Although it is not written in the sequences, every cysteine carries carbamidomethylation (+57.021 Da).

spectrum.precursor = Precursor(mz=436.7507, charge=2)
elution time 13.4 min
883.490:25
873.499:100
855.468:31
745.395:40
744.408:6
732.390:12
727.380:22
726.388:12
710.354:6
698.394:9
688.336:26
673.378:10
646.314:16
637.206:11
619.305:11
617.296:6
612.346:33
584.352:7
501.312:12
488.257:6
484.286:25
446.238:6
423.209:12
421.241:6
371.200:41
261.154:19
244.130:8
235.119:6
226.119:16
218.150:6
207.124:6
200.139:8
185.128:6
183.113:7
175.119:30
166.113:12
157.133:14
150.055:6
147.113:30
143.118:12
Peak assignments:
147.11	y1+ +K
261.15	y2+ +N
371.20	b3+ +RVD
484.29	b4+ +I
612.35	b5+ +Q
726.39	b6+ +N
244.13	y2-NH3+
584.35	a5+
698.39	a6+
First choice: RVDIQNK [highly likely, 95%]
Modified residues: none; Formula: C36H65N13O12; Theoretical neutral mass: 871.4876 Da; Protein: Transcriptional activator protein Pur-alpha (PURA, Q00577); Location: 65-71; Observed mass: 871.487 Da; Stretches of unproven order: R1-D3

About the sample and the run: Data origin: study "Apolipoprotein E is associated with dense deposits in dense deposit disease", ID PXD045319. Species of origin: Homo sapiens. The sample: material: laser-microdissected glomeruli (FFPE kidney biopsy); clinical group: C3 glomerulonephritis. enzyme=trypsin.